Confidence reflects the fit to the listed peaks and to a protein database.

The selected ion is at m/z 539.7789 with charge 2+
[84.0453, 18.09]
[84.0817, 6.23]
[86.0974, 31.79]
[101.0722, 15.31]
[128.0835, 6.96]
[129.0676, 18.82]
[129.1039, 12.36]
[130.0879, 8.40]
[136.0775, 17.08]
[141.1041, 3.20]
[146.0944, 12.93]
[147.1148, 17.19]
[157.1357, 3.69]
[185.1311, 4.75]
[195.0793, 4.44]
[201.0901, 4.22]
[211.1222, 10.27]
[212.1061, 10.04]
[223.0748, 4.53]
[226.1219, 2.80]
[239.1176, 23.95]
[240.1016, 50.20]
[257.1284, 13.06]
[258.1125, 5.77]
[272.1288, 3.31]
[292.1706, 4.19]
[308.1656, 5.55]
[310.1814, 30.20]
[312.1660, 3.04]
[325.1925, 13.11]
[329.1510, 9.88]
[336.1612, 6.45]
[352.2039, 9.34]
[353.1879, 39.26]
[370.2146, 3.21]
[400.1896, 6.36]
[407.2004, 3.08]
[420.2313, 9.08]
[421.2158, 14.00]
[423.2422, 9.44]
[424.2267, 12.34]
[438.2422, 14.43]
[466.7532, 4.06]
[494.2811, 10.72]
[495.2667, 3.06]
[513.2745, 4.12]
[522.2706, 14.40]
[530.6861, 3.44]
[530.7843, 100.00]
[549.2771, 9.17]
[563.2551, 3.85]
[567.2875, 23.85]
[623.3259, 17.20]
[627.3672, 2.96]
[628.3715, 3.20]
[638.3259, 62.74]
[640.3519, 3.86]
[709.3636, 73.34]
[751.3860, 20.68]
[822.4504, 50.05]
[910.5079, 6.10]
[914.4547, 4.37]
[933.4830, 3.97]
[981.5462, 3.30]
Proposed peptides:
1. QQIAVDGGYK (prob. 75%)
Precursor neutral mass: 1077.543 Da
Labelled peaks:
[84.0453, 18.09] Imm-Q-NH3
[84.0817, 6.23] Imm-K-NH3
[86.0974, 31.79] Imm-L/I
[101.0722, 15.31] a1
[128.0835, 6.96] unknown
[129.0676, 18.82] unknown
[129.1039, 12.36] y1-H2O
[130.0879, 8.40] y1-NH3
[136.0775, 17.08] Imm-Y
[141.1041, 3.20] unknown
[146.0944, 12.93] unknown
[147.1148, 17.19] y1
[157.1357, 3.69] internal IA-CO
[185.1311, 4.75] internal IA
[195.0793, 4.44] unknown
[201.0901, 4.22] unknown
[211.1222, 10.27] unknown
[212.1061, 10.04] unknown
[223.0748, 4.53] unknown
[226.1219, 2.80] unknown
[239.1176, 23.95] b2-H2O
[240.1016, 50.20] b2-NH3
[257.1284, 13.06] b2
[258.1125, 5.77] unknown
[272.1288, 3.31] internal VDG
[292.1706, 4.19] y2-H2O
[308.1656, 5.55] unknown
[310.1814, 30.20] y2
[312.1660, 3.04] unknown
[325.1925, 13.11] unknown
[329.1510, 9.88] internal VDGG
[336.1612, 6.45] unknown
[352.2039, 9.34] b3-H2O
[353.1879, 39.26] b3-NH3
[370.2146, 3.21] b3
[400.1896, 6.36] unknown
[407.2004, 3.08] y4-NH3
[420.2313, 9.08] unknown
[421.2158, 14.00] unknown
[423.2422, 9.44] b4-H2O
[424.2267, 12.34] y4
[438.2422, 14.43] unknown
[466.7532, 4.06] y9-H2O²⁺
[494.2811, 10.72] unknown
[495.2667, 3.06] unknown
[513.2745, 4.12] unknown
[522.2706, 14.40] unknown
[530.6861, 3.44] unknown
[530.7843, 100.00] precursor-H2O²⁺
[549.2771, 9.17] unknown
[563.2551, 3.85] unknown
[567.2875, 23.85] unknown
[623.3259, 17.20] unknown
[627.3672, 2.96] unknown
[628.3715, 3.20] unknown
[638.3259, 62.74] y6
[640.3519, 3.86] unknown
[709.3636, 73.34] y7
[751.3860, 20.68] b8-H2O
[822.4504, 50.05] y8
[910.5079, 6.10] unknown
[914.4547, 4.37] b9-H2O
[933.4830, 3.97] y9-NH3
[981.5462, 3.30] unknown

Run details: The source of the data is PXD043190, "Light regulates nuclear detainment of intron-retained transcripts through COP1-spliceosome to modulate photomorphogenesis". Species of origin: Arabidopsis thaliana. Conditions of this sample: genotype: DCS3 overexpression (HA tag); treatment: immunoprecipitation bait DCS3 (HA tag). The protein sample was treated with trypsin for digestion. Precursors were fragmented using HCD; instrument: Orbitrap Fusion.